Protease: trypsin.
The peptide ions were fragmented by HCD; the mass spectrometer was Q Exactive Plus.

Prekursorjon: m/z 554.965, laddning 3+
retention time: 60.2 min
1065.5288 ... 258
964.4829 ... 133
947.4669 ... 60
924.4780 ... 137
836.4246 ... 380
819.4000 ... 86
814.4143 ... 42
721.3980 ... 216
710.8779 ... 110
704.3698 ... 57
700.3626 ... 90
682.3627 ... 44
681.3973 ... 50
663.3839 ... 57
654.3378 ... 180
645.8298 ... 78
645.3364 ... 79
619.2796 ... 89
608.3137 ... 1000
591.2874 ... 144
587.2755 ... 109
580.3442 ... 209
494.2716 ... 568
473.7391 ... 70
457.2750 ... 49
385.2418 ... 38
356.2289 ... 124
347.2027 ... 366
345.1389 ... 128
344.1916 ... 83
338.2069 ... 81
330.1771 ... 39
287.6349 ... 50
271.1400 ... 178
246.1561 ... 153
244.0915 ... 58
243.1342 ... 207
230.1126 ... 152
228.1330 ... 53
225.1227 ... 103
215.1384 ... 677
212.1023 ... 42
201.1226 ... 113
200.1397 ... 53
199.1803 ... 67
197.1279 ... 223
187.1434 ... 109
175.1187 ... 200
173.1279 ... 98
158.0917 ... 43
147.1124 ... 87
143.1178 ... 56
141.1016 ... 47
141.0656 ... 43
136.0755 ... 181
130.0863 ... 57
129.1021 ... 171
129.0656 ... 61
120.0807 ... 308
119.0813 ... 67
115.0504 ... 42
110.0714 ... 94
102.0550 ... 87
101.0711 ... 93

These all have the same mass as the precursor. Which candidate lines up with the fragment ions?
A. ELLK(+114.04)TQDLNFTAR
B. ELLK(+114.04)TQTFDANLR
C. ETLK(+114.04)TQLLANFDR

Option A: ELLK(+114.04)TQDLNFTAR. b and y ions matched in the spectrum: 12 for A, 7 for B and 2 for C.

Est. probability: 0.99
Annotated peaks: 175.1187 is y1, 246.1561 is y2, 347.2027 is y3, 494.2716 is y4, 608.3137 is y5, 721.3980 is y6, 836.4246 is y7, 964.4829 is y8, 1065.5288 is y9, 654.3378 is y10²⁺, 710.8779 is y11²⁺, 243.1342 is b2, 158.0917 is y1-NH3, 330.1771 is y3-NH3, 591.2874 is y5-NH3, 704.3698 is y6-NH3, 819.4000 is y7-NH3, 473.7391 is y8-H2O²⁺, 645.3364 is y10-H2O²⁺, 645.8298 is y10-NH3²⁺, 225.1227 is b2-H2O, 338.2069 is b3-H2O, 580.3442 is b4-H2O, 681.3973 is b5-H2O, 924.4780 is b7-H2O, 700.3626 is b11-H2O²⁺, 102.0550 is a1, 215.1384 is a2, 200.1397 is internal LN-CO, 212.1023 is internal TQ-H2O, 228.1330 is internal LN, 230.1126 is internal TQ, 244.0915 is internal QD, 344.1916 is internal K(+114.04)T, 345.1389 is internal TQD, 356.2289 is internal LK(+114.04), 457.2750 is internal LK(+114.04)T, 587.2755 is internal K(+114.04)TQD, 101.0711 is Q immonium, 120.0807 is F immonium